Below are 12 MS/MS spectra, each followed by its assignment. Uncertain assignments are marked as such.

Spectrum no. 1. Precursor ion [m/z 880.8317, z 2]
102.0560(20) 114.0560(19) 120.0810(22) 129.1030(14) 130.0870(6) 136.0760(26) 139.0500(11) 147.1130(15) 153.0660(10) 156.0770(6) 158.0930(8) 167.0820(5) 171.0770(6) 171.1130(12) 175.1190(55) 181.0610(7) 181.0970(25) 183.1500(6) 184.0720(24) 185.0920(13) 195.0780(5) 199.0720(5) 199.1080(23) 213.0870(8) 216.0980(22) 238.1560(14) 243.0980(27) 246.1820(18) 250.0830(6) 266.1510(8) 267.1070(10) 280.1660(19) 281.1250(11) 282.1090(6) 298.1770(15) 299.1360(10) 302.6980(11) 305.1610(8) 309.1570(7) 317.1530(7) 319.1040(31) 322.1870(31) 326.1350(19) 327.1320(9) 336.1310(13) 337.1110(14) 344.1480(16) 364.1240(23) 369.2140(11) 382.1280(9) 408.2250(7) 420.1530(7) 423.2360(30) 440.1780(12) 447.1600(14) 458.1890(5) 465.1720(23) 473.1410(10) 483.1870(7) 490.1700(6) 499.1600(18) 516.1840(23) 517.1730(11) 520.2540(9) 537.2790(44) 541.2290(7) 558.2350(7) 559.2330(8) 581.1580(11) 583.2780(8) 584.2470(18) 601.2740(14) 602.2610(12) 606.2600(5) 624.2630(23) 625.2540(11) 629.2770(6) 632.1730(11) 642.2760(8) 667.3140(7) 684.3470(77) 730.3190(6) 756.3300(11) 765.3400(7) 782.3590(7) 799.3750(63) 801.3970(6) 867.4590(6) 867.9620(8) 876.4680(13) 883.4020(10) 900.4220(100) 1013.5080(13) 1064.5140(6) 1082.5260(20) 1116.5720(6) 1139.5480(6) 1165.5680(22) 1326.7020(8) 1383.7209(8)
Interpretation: [-17.0265]-QSS[+79.9663]NTS[+79.9663]LTDFNTFR (confidence 0.55); else [-17.0265]-QSSNT[+79.9663]S[+79.9663]LTDFNTFR (confidence 0.30); else [-17.0265]-QS[+79.9663]SNTS[+79.9663]LTDFNTFR (confidence 0.10)
These differ only in where the modification sits.
Taxon: Neurospora crassa | Neutral mass: 1759.649 Da
Marked peaks for the leading candidate: 120.0810 immonium F | 158.0930 y1-NH3 | 171.0770 a2 | 175.1190 y1 | 181.0610 b2-H2O | 199.0720 b2 | 305.1610 y2-NH3 | 322.1870 y2 | 423.2360 y3 | 483.1870 b5-H3PO4 | 520.2540 y4-NH3 | 537.2790 y4 | 581.1580 b5 | 667.3140 y5-NH3 | 684.3470 y5 | 799.3750 y6 | 883.4020 y7-NH3 | 900.4220 y7 | 1013.5080 y8 | 1082.5260 y9-H3PO4

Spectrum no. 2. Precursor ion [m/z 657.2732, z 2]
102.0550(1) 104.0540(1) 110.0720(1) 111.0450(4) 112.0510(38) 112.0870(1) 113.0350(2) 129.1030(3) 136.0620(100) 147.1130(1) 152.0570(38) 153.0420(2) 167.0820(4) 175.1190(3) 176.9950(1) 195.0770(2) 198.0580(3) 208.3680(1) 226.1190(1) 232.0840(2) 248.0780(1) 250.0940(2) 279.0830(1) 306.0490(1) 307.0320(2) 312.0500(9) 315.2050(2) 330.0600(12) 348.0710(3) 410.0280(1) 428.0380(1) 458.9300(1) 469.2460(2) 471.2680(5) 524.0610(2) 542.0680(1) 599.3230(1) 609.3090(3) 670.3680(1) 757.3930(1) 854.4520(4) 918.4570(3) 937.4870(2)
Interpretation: M[+15.9949]MT[+79.9663]PSAQPAQR (confidence 0.70); else MM[+15.9949]T[+79.9663]PSAQPAQR (confidence 0.20)
These differ only in where the modification sits.
Taxon: Neurospora crassa | Neutral mass: 1312.532 Da
Marked peaks for the leading candidate: 104.0540 immonium M | 112.0870 immonium R-NH3 | 175.1190 y1 | 279.0830 b2 | 469.2460 y9-H3PO4^2 | 471.2680 y4 | 599.3230 y5 | 670.3680 y6 | 757.3930 y7 | 854.4520 y8 | 937.4870 y9-H3PO4

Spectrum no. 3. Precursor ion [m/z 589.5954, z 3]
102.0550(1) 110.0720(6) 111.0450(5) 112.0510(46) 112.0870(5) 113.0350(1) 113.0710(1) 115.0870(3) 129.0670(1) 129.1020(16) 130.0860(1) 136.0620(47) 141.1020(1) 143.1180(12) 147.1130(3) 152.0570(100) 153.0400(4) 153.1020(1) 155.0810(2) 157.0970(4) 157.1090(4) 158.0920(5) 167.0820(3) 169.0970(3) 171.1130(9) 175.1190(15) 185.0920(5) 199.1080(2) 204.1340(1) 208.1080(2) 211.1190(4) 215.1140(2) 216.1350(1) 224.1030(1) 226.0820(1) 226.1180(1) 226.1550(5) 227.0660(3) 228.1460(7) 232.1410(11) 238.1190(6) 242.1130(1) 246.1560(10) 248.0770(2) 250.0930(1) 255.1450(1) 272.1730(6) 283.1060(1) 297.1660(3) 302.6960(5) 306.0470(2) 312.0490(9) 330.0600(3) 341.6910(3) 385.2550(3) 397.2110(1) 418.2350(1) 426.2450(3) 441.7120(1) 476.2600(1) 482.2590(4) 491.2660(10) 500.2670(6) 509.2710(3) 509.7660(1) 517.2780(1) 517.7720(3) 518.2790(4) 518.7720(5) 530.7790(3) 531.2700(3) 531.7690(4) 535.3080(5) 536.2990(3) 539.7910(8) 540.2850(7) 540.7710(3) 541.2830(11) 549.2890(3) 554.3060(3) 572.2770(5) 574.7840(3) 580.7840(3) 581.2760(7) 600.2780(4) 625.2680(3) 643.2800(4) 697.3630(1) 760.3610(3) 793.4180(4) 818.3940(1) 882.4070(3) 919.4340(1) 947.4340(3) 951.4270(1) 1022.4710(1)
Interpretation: AVASTTGPSHAAS[+79.9663]TSDAR (confidence 0.25); else AVASTTGPSHAAST[+79.9663]SDAR (confidence 0.10); else AVASTTGPSHAASTS[+79.9663]DAR (confidence 0.10); else something else (confidence 0.55)
These differ only in where the modification sits.
Neutral mass: 1765.764 Da
Marked peaks for the leading candidate: 110.0720 immonium H | 112.0870 immonium R-NH3 | 143.1180 a2 | 153.1020 b2-H2O | 157.1090 y1-H2O | 158.0920 y1-NH3 | 171.1130 b2 | 175.1190 y1 | 228.1460 y2-H2O | 246.1560 y2 | 531.2700 b6 | 760.3610 y8-H3PO4

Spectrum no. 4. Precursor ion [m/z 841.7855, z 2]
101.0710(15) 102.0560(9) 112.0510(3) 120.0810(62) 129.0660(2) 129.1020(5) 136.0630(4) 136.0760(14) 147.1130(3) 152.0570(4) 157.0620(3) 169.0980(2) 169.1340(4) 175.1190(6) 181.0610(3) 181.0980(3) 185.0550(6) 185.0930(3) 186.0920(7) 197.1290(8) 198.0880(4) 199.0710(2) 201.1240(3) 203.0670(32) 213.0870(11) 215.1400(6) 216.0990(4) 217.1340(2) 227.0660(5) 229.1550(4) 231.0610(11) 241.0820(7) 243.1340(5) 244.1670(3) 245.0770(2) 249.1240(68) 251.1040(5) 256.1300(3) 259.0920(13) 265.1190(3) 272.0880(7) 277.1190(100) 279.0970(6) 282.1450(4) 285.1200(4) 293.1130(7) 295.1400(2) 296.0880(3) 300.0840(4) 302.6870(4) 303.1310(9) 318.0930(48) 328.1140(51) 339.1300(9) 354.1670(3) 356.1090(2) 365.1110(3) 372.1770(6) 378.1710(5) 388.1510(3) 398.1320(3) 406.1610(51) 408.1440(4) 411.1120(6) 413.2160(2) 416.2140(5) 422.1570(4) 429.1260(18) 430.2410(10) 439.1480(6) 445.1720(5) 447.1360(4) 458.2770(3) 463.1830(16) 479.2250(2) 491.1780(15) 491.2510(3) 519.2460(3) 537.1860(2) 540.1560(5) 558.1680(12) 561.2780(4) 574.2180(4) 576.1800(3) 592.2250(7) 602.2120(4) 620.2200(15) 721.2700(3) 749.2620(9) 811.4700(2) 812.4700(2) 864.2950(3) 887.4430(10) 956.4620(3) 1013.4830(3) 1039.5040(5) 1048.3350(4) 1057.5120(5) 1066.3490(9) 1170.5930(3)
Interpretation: FEELPDDYEEDS[+79.9663]D (confidence 0.99)
Modified residues: phosphorylation on S12 | Bond coverage: 3 of 12 | Taxon: Neurospora crassa | Neutral mass: 1681.556 Da
Marked peaks: 102.0560 immonium E | 120.0810 immonium F | 136.0760 immonium Y | 185.0930 internal PD-CO | 203.0670 y2-H3PO4 | 213.0870 internal PD | 215.1400 internal EL-CO | 227.0660 internal ED-H2O | 231.0610 internal DD | 241.0820 internal EE-H2O | 243.1340 internal EL | 245.0770 internal ED | 249.1240 a2 | 251.1040 internal DY-CO | 259.0920 internal EE | 265.1190 internal YE-CO | 277.1190 b2 | 279.0970 internal DY | 293.1130 internal YE | 318.0930 y3-H3PO4 | 328.1140 internal PDD | 354.1670 internal EEL-H2O | 372.1770 internal EEL | 378.1710 a3 | 388.1510 b3-H2O | 406.1610 b3 | 422.1570 internal YEE | 447.1360 y4-H3PO4 | 491.1780 internal PDDY | 491.2510 a4 | 519.2460 b4 | 537.1860 internal DYEE | 576.1800 y5-H3PO4 | 620.2200 internal PDDYE | 749.2620 internal PDDYEE | 1066.3490 y9-H3PO4

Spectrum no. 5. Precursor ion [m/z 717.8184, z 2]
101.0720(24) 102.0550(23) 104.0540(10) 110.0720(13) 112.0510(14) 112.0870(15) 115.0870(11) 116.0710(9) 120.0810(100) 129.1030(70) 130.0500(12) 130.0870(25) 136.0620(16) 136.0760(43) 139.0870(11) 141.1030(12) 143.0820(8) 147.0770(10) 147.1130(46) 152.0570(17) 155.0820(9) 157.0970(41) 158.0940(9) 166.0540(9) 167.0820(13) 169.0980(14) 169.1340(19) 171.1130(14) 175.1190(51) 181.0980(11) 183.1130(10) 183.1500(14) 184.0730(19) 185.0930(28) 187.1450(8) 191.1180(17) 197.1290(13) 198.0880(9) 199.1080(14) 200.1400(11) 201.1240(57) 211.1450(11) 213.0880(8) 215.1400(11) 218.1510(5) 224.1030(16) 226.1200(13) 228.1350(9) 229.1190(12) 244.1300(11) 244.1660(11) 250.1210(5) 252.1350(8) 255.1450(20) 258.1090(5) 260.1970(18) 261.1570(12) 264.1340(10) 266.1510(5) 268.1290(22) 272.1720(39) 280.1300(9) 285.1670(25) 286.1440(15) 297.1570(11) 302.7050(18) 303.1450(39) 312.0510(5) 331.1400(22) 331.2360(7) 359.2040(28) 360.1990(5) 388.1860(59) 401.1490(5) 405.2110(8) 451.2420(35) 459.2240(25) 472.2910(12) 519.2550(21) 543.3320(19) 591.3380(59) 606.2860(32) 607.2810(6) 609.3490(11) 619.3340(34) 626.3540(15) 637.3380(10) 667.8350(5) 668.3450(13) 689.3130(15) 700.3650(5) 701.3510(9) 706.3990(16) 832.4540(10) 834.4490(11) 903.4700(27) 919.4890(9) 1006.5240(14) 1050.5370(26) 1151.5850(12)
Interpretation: NS[+79.9663]FSSILSGGGSNK (confidence 0.98)
Modified residues: phosphorylation on S2 | Bond coverage: 8 of 13 | Taxon: Neurospora crassa | Neutral mass: 1433.622 Da
Marked peaks: 120.0810 immonium F | 129.1030 y1-H2O | 130.0870 y1-NH3 | 147.1130 y1 | 184.0730 b2-H3PO4 | 244.1300 y2-NH3 | 261.1570 y2 | 331.1400 b3-H3PO4 | 388.1860 y4-NH3 | 405.2110 y4 | 451.2420 y10-H2O^2 | 519.2550 y6 | 606.2860 y7 | 832.4540 y9 | 919.4890 y10 | 1006.5240 y11

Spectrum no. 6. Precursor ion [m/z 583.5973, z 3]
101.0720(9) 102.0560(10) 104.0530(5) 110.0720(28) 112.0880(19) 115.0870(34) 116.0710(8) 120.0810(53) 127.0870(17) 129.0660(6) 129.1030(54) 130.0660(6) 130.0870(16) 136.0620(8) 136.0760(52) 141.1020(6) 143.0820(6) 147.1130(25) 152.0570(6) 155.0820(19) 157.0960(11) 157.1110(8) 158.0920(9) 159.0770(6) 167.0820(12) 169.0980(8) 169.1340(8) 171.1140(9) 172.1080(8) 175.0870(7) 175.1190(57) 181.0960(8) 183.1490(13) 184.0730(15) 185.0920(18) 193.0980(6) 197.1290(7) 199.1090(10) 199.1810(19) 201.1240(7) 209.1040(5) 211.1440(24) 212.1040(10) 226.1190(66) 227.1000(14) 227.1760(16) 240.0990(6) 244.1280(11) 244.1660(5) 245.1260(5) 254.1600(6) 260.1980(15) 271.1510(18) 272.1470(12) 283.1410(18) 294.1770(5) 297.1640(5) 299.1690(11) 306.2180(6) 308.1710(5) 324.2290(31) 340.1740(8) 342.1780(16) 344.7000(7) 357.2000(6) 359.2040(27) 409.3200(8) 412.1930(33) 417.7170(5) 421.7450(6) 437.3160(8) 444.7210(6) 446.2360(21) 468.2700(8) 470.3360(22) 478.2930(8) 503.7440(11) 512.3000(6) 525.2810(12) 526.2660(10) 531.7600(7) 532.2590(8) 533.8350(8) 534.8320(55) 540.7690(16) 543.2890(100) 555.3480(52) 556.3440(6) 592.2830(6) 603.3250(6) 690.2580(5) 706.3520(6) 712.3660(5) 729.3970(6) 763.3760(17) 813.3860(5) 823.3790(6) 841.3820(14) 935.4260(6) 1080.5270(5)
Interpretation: RNS[+79.9663]KFTGDGYPSPSR (confidence 0.95)
Modified residues: phosphorylation on S3 | Bond coverage: 8 of 14 | Taxon: Neurospora crassa | Neutral mass: 1747.770 Da
Marked peaks: 112.0880 immonium R-NH3 | 120.0810 immonium F | 136.0760 immonium Y | 158.0920 y1-NH3 | 175.1190 y1 | 245.1260 y2-NH3 | 271.1510 b2 | 272.1470 y5^2 | 308.1710 b5-H3PO4^2 | 340.1740 b3-H3PO4 | 342.1780 y3-NH3 | 359.2040 y3 | 444.7210 b8-H3PO4^2 | 446.2360 y4 | 468.2700 b4-H3PO4 | 525.2810 y5-H2O | 526.2660 y5-NH3 | 543.2890 y5 | 706.3520 y6 | 763.3760 y7 | 935.4260 y9

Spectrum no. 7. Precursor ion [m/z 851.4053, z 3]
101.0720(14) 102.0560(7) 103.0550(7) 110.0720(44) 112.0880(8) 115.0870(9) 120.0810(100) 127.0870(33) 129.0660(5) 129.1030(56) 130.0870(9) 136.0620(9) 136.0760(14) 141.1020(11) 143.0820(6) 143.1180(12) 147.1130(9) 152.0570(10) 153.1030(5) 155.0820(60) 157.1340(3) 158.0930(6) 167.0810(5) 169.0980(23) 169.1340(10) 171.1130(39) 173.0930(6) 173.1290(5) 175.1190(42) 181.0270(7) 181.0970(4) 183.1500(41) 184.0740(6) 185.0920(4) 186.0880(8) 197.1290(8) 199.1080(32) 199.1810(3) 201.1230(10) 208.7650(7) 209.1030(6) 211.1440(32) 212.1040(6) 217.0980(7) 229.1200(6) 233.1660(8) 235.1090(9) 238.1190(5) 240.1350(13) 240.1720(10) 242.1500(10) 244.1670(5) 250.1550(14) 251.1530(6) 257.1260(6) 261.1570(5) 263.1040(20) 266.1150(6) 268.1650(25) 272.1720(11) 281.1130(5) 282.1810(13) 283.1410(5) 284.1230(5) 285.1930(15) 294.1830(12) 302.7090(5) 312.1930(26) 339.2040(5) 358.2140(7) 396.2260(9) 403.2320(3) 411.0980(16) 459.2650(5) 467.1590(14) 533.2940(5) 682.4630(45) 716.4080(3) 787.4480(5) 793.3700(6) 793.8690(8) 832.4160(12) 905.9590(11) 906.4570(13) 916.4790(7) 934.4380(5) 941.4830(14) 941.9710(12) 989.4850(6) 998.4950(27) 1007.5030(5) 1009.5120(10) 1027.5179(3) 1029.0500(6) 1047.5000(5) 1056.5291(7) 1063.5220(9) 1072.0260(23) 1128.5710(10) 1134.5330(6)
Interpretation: TPLFNAFSQARPDS[+79.9663]GHGRPTTSK (confidence 0.45); else TPLFNAFS[+79.9663]QARPDSGHGRPTTSK (confidence 0.40); else something else (confidence 0.15)
These differ only in where the modification sits.
Taxon: Neurospora crassa | Neutral mass: 2551.194 Da
Marked peaks for the leading candidate: 101.0720 immonium Q | 110.0720 immonium H | 112.0880 immonium R-NH3 | 120.0810 immonium F | 129.1030 y1-H2O | 130.0870 y1-NH3 | 147.1130 y1 | 171.1130 a2 | 181.0970 b2-H2O | 199.1080 b2 | 294.1830 b3-H2O | 312.1930 b3 | 358.2140 internal PLF | 459.2650 b4 | 533.2940 y5 | 832.4160 y16-H3PO4^2 | 905.9590 y17-H3PO4^2 | 906.4570 y17-H3PO4^2 isotope | 989.4850 b9-NH3 | 998.4950 y19-H3PO4^2 | 1009.5120 y10-H3PO4 | 1072.0260 y20-H3PO4^2 | 1128.5710 y21-H3PO4^2

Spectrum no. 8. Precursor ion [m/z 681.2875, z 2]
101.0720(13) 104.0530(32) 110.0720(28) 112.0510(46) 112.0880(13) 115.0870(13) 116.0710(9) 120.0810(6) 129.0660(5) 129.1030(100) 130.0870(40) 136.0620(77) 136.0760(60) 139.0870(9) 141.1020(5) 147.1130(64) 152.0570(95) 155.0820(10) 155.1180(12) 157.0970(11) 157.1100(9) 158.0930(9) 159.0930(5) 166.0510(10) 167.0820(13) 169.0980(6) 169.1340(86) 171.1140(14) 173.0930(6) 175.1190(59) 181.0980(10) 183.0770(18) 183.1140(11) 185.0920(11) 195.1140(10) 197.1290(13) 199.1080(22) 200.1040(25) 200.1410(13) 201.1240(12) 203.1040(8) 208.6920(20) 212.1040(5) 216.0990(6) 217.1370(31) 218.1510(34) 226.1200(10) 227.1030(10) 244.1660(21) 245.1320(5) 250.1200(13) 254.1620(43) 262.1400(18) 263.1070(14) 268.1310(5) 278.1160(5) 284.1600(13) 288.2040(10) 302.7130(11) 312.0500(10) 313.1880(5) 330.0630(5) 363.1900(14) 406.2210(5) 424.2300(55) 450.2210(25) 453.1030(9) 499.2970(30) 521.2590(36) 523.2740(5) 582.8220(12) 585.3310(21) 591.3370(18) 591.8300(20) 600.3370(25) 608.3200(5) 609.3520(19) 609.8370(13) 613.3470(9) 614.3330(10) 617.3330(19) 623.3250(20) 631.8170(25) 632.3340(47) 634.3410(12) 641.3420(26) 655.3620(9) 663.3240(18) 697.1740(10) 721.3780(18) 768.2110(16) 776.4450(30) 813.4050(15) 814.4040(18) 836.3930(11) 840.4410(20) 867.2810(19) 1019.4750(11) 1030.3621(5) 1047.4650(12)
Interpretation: LMS[+79.9663]NDSIASTDK (confidence 0.99)
Modified residues: phosphorylation on S3 | Bond coverage: 9 of 11 | Taxon: Neurospora crassa | Neutral mass: 1360.560 Da
Marked peaks: 104.0530 immonium M | 129.1030 y1-H2O | 130.0870 y1-NH3 | 147.1130 y1 | 217.1370 a2 | 245.1320 b2 | 262.1400 y2 | 363.1900 y3 | 450.2210 y4 | 521.2590 y5 | 634.3410 y6 | 721.3780 y7 | 836.3930 y8 | 1019.4750 y10-H3PO4

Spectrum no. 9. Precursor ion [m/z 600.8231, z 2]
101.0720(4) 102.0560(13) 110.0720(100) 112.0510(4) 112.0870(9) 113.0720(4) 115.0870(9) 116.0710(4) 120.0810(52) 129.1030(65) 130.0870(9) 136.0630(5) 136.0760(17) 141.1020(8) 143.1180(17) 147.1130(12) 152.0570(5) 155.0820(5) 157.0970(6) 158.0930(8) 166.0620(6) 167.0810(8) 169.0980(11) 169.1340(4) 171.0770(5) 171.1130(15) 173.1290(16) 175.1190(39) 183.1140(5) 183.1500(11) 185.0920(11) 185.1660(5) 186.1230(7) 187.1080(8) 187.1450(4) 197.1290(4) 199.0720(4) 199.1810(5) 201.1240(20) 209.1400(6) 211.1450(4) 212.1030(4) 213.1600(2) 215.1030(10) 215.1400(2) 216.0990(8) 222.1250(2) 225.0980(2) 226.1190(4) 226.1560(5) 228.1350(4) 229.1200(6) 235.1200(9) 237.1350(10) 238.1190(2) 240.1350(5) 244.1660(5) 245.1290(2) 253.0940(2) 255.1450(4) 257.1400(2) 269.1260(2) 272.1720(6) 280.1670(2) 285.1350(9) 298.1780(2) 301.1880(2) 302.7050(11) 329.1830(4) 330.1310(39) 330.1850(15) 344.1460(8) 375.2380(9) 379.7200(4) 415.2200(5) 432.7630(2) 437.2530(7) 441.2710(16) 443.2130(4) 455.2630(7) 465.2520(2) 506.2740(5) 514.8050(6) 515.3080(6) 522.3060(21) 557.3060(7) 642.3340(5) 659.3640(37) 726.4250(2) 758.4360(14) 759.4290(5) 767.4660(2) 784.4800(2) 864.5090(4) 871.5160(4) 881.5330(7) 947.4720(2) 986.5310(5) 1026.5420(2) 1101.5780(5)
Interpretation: VDDLVHFSLR (confidence 0.99)
Modified residues: none | Bond coverage: 8 of 9 | Taxon: Neurospora crassa | Neutral mass: 1199.632 Da
Marked peaks: 110.0720 immonium H | 112.0870 immonium R-NH3 | 120.0810 immonium F | 158.0930 y1-NH3 | 173.1290 internal SL-CO | 175.1190 y1 | 183.1140 internal SL-H2O | 185.1660 internal LV-CO | 187.1080 a2 | 201.1240 internal SL | 209.1400 internal VH-CO | 213.1600 internal LV | 215.1030 b2 | 229.1200 internal DL | 237.1350 internal VH | 257.1400 internal HF-CO | 285.1350 internal HF | 330.1310 b3 | 330.1850 y5^2 | 344.1460 internal DDL | 375.2380 y3 | 379.7200 y6^2 | 415.2200 a4 | 443.2130 b4 | 522.3060 y4 | 642.3340 y5-NH3 | 659.3640 y5 | 758.4360 y6 | 871.5160 y7 | 986.5310 y8 | 1026.5420 b9 | 1101.5780 y9

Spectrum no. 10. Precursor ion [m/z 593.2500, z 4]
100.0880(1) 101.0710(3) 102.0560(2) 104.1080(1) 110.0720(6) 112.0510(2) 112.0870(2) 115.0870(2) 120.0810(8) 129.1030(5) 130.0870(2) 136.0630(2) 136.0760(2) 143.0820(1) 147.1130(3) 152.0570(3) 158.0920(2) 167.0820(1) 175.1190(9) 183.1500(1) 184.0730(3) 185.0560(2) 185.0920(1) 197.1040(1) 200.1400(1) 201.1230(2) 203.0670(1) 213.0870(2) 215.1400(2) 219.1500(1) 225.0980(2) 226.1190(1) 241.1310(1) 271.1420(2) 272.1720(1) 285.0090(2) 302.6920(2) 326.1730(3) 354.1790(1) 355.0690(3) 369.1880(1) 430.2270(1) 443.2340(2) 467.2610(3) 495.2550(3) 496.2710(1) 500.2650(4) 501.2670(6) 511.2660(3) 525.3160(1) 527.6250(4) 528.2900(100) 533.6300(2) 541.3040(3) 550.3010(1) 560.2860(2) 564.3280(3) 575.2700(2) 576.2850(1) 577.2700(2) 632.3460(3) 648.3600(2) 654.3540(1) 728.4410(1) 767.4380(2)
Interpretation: DDDERS[+79.9663]DFGDEEILEAHVAK (confidence 0.20); else TRSHMAFENTS[+79.9663]TS[+79.9663]IAAAQMR (confidence 0.10); else TRSHMAFENT[+79.9663]STS[+79.9663]IAAAQMR (confidence 0.05); else TRSHMAFENTST[+79.9663]S[+79.9663]IAAAQMR (confidence 0.05); else something else (confidence 0.60)
Neutral mass: 2368.971 Da
Marked peaks for the leading candidate: 102.0560 immonium E | 110.0720 immonium H | 112.0870 immonium R-NH3 | 120.0810 immonium F | 129.1030 y1-H2O | 130.0870 y1-NH3 | 147.1130 y1 | 200.1400 y2-H2O | 201.1230 y2-NH3 | 203.0670 a2 | 525.3160 y5 | 654.3540 y6 | 767.4380 y7

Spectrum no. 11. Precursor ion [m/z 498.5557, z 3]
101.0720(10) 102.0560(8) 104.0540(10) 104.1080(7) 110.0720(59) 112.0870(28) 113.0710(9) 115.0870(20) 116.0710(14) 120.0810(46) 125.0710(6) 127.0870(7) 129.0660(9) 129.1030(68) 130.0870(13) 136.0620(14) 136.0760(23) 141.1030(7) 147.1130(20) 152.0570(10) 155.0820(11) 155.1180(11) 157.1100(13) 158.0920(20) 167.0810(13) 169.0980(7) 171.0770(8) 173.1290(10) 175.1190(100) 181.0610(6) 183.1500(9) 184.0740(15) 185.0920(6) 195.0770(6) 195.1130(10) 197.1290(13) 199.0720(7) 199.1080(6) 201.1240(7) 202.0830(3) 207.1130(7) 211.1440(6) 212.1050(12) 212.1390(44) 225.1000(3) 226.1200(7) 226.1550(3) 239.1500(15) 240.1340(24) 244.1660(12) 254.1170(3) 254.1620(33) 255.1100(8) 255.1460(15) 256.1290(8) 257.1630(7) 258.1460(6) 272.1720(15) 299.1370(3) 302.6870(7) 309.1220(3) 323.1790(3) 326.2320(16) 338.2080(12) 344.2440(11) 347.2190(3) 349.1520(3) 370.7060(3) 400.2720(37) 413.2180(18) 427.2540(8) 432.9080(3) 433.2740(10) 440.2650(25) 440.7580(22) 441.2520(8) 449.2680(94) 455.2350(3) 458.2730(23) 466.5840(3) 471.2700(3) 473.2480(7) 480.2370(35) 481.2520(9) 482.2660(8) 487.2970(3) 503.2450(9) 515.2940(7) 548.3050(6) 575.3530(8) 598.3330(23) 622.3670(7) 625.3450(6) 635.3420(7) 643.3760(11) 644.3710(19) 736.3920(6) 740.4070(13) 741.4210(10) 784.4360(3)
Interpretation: QLS[+79.9663]FDSTSDSAKK (confidence 0.75); else QLSFDS[+79.9663]TSDSAKK (confidence 0.15)
These differ only in where the modification sits.
Taxon: Neurospora crassa | Neutral mass: 1492.645 Da
Marked peaks for the leading candidate: 101.0720 a1 | 120.0810 immonium F | 129.1030 y1-H2O | 130.0870 y1-NH3 | 147.1130 y1 | 433.2740 y4 | 548.3050 y5 | 635.3420 y6 | 736.3920 y7

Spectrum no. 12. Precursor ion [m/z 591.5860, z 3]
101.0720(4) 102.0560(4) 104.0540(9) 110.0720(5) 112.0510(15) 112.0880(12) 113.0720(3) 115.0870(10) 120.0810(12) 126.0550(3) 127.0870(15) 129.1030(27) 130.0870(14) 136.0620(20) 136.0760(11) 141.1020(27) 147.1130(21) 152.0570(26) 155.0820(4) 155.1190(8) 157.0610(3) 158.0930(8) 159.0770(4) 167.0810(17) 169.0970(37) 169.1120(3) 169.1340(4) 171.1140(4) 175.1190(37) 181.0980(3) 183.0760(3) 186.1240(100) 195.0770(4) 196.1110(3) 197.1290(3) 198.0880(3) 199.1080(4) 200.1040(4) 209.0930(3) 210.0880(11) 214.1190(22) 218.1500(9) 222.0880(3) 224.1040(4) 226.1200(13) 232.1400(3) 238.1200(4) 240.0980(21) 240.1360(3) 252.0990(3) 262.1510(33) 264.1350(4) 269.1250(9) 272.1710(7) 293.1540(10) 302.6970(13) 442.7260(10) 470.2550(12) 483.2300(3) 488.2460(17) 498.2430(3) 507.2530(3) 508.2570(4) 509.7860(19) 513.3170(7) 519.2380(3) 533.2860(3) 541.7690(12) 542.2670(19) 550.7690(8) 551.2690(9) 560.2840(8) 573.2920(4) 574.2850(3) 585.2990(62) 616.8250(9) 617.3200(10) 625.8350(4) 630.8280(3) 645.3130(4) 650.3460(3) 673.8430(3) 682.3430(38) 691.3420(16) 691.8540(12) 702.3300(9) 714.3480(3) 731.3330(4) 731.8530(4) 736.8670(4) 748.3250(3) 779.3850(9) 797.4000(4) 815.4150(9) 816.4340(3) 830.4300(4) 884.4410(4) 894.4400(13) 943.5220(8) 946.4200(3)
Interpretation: NVMIRS[+79.9663]PT[+79.9663]EPPESR (confidence 0.99)
Modified residues: phosphorylation on S6 and phosphorylation on T8 | Bond coverage: 6 of 13 | Taxon: Neurospora crassa | Neutral mass: 1771.736 Da
Marked peaks: 102.0560 immonium E | 104.0540 immonium M | 112.0880 immonium R-NH3 | 158.0930 y1-NH3 | 175.1190 y1 | 186.1240 a2 | 196.1110 b2-H2O | 214.1190 b2 | 262.1510 y2 | 293.1540 y5^2 | 488.2460 y4 | 585.2990 y5 | 714.3480 y6 | 731.3330 y12-H3PO4^2 | 894.4400 y8-H3PO4

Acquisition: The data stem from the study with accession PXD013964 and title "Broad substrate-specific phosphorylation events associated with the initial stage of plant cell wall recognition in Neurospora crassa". The sample material stems from Neurospora crassa. Enzyme used for proteolysis: trypsin. Instrument used: Q Exactive.